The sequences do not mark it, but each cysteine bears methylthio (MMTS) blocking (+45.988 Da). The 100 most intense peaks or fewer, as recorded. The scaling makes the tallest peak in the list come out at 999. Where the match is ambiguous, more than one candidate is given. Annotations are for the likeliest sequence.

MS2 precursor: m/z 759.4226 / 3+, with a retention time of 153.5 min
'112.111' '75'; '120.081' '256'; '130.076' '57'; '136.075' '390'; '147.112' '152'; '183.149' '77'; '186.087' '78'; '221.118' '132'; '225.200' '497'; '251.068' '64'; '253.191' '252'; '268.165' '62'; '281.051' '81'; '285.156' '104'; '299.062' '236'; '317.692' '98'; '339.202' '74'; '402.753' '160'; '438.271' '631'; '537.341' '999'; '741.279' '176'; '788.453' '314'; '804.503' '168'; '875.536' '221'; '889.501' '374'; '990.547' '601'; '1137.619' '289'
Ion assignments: 147.112 y1; 788.453 y7; 889.501 y8; 990.547 y9; 1137.619 y10; 253.191 b2; 438.271 b4; 537.341 b5; 804.503 b8; 875.536 b9; 112.111 a1; 186.087 GQ internal; 268.165 PIG internal; 285.156 GQV internal; 339.202 PIGA internal; 120.081 Imm-F; 136.075 Imm-Y
Call: [Delta:H(2)C(2)]-LIGQVPIGAYTFTTATQEIVK - 0.85
Modified residues: an acetaldehyde adduct on the N-terminus; Calculated monoisotopic mass: 2275.2464 Da; Error: -0.2 ppm; Matched intensity: 76%; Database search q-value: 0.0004; Organism: Heligmosomoides polygyrus; Stretches of unproven order: L1-I2, G3-Q4, P6-G8, Y10-T11, A15-V20

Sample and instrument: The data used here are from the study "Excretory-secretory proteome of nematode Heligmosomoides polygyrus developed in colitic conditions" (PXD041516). Sample species: Heligmosomoides polygyrus bakeri. Conditions of this sample: material: excretory-secretory products; time: L4 stage (6 days post infection). Proteins were proteolysed with trypsin. Spectra from LTQ Orbitrap Elite.